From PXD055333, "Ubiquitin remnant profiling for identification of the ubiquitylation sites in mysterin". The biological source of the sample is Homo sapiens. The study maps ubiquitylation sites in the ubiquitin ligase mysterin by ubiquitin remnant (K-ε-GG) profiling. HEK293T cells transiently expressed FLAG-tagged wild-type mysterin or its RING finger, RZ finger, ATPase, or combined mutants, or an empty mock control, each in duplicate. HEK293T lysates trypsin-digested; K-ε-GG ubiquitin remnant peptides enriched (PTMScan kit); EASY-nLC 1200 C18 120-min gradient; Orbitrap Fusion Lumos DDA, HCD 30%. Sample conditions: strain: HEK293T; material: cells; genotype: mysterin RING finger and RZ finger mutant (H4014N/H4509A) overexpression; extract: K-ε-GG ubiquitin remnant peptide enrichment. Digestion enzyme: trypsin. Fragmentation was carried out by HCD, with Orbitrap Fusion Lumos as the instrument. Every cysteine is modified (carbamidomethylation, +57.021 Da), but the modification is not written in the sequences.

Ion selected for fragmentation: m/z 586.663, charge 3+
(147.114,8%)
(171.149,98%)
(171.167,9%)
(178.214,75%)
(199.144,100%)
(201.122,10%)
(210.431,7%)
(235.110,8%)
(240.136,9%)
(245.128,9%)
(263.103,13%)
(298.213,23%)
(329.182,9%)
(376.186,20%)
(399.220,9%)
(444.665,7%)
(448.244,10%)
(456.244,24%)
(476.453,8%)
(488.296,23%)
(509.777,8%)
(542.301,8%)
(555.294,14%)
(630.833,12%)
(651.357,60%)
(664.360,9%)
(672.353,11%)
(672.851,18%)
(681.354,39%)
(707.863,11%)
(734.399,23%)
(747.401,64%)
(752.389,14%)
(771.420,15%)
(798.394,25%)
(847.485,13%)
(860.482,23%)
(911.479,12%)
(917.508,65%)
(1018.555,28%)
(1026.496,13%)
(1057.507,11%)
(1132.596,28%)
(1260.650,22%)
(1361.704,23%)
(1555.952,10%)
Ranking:
1. VVVVTGANTGIGK(gg)ETAK	high, 98%
Calculated mass: 1756.9683 Da; Explained intensity: 56%; Bonds covered: 11 of 16; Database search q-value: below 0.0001; Source protein: Retinol dehydrogenase 11 (RDH11, Q8TC12); Location: 43-59; Residues the ladder does not order: G6-A7, G12-K13, E14-A16
Annotated peaks:
147.114: y1
448.244: y4
747.401: y6
860.482: y7
917.508: y8
1018.555: y9
509.777: y9²⁺
1132.596: y10
1260.650: y12
630.833: y12²⁺
1361.704: y13
681.354: y13²⁺
199.144: b2
298.213: b3
201.122: y2-NH3
672.353: y13-H2O²⁺
771.420: y15-H2O²⁺
171.149: a2
329.182: int. VTGA